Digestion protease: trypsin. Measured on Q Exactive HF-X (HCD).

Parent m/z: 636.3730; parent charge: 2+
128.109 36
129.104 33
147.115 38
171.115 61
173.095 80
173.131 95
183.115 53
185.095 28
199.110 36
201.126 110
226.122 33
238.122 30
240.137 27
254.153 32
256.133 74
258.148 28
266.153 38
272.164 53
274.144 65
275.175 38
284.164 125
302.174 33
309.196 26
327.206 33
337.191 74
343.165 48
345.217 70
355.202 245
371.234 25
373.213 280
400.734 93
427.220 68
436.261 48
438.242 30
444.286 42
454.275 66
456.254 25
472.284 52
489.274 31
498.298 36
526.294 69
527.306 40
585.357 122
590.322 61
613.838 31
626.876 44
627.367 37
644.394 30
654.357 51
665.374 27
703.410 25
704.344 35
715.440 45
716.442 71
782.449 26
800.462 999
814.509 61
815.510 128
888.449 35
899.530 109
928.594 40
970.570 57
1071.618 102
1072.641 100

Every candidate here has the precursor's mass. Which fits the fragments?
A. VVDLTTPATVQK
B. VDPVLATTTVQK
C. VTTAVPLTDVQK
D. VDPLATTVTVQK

Answer: C, VTTAVPLTDVQK. b and y ions matched: 2 for A, 2 for B, 14 for C and 2 for D.

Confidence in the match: 99%
Interpreted peaks: 129.10: y1-H2O+, 147.12: y1+, 171.12: int AV, 173.10: int TA, 173.13: a2+, 183.12: b2-H2O+, 201.13: b2+, 254.15: int TAV-H2O, 258.15: y2-NH3+, 272.16: int TAV, 274.14: int TTA, 275.18: y2+, 284.16: b3-H2O+, 302.17: b3+, 345.22: a4+, 355.20: b4-H2O+, 373.21: b4+, 400.73: y7++, 444.29: a5+, 454.28: b5-H2O+, 472.28: b5+, 489.27: y4+, 526.29: int PLTDV, 527.31: y10-H2O++, 590.32: y5+, 627.37: p-H2O++, 654.36: int PLTDVQ, 703.41: y6+, 782.45: y7-H2O+, 800.46: y7+, 899.53: y8+, 970.57: y9+, 1071.62: y10+
Likely co-fragmented peptide: TPGSIVAIRPMK/2 at m/z 635.38, with 199.11: b2+, 256.13: b3+, 343.17: b4+, 456.25: b5+, 715.44: y6+, 814.51: y7+